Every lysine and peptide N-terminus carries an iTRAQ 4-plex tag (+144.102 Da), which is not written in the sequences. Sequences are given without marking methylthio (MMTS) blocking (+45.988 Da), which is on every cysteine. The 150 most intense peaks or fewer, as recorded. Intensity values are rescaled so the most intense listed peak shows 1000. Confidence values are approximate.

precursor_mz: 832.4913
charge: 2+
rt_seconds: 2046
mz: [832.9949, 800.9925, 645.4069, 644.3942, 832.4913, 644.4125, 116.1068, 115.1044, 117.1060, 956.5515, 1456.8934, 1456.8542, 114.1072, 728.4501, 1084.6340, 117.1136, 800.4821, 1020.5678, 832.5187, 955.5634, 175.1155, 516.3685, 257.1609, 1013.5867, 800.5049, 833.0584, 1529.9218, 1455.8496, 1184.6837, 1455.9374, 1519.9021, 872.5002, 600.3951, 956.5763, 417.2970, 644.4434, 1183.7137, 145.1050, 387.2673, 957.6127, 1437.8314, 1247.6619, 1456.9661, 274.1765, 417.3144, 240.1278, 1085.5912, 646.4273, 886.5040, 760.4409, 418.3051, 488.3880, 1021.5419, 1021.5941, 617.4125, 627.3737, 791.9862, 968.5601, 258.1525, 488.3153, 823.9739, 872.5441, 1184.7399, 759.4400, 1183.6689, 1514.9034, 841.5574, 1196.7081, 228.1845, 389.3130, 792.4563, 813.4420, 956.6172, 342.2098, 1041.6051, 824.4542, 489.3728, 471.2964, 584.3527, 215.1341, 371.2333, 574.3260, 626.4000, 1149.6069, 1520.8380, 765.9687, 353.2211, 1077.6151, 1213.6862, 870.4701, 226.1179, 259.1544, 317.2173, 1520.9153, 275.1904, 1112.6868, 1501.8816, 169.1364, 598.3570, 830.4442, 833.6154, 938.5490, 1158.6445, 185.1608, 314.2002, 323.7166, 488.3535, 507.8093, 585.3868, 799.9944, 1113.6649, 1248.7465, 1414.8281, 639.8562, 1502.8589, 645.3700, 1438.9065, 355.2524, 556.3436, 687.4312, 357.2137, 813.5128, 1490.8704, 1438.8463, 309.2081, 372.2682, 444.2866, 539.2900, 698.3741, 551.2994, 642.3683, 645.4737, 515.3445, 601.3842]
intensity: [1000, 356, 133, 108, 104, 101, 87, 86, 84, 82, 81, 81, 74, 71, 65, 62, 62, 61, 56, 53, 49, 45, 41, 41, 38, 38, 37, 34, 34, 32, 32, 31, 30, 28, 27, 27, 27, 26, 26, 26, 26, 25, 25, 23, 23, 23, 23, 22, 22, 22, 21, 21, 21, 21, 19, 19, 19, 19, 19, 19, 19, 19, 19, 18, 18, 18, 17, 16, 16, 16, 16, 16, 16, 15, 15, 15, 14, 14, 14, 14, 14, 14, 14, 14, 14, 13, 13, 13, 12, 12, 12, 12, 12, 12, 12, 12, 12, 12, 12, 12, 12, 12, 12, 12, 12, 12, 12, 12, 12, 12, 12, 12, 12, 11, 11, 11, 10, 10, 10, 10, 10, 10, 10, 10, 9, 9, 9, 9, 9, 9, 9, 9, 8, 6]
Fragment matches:
b_3	645.4069
y_6	644.4125
reporter	116.1068
reporter	115.1044
reporter	117.1060
reporter	114.1072
b_4-CH4SO	728.4501
reporter	117.1136
precursor-CH4SO^2+	800.4821
b_6	1020.5678
y_1	175.1155
b_2	516.3685
y_2-NH3	257.1609
b_7-CH4SO	1013.5867
y_8	872.5002
y_3	387.2673
y_11	1247.6619
b_1	417.3144
a_2	488.3880
a_3	617.4125
y_6-NH3	627.3737
y_4	488.3153
precursor-NH3^2+	823.9739
y_7	759.4400
y_11-CH4SO	1183.6689
a_1	389.3130
b_4	792.4563
y_4-NH3	471.2964
y_6-H2O	626.4000
b_8-H2O	1158.6445
y_6-NH3^2+	314.2002
b_7^2+	539.2900
Peptide matches: {"KVEM[Oxidation]LDGVTIVR": 0.99}
PTMs: oxidation on M4; Molecular formula: C67[13C]6H130N18[15N]2O21S; Precursor error: +5.9 ppm; Matched intensity: 27%; Cleavages seen: 10 of 11; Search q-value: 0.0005; Precursor neutral mass: 1662.968 Da

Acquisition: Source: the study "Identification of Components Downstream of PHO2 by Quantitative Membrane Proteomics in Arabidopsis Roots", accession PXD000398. The sample was prepared from Arabidopsis thaliana. Sample details: material: root; fraction: SCX fraction 48. The enzyme used for digestion was trypsin. Instrument of acquisition: TripleTOF 5600.